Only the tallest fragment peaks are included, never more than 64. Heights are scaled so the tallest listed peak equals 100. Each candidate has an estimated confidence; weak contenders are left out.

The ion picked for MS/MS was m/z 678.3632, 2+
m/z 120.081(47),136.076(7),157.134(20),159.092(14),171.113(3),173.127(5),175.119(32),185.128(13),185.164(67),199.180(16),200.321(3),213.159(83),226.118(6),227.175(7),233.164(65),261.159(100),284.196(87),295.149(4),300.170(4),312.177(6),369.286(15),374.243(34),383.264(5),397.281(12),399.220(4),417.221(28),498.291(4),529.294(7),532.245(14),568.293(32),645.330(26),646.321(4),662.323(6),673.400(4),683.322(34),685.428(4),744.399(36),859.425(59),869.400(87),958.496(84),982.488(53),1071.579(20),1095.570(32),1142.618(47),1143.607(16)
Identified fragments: 175.119 is y1; 312.177 is y2; 568.293 is y4; 683.322 is y5; 869.400 is y6; 982.488 is y7; 1095.570 is y8; 261.159 is b2; 374.243 is b3; 673.400 is b5; 295.149 is y2-NH3; 233.164 is a2; 199.180 is int. LL-CO; 227.175 is int. LL; 300.170 is int. LW; 120.081 is imm F; 159.092 is imm W
Interpretation: LFLLWDQQHR
Confidence: 99%
Modified residues: none; Monoisotopic mass: 1354.7146 Da; Precursor mass error: -2.0 ppm; Matched intensity: 45%; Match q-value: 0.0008; Termini: one end was not made by the enzyme; Stretches of unproven order: L1-F2

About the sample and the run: Peptides were generated by digestion with trypsin. Analysis was carried out on Q Exactive Plus.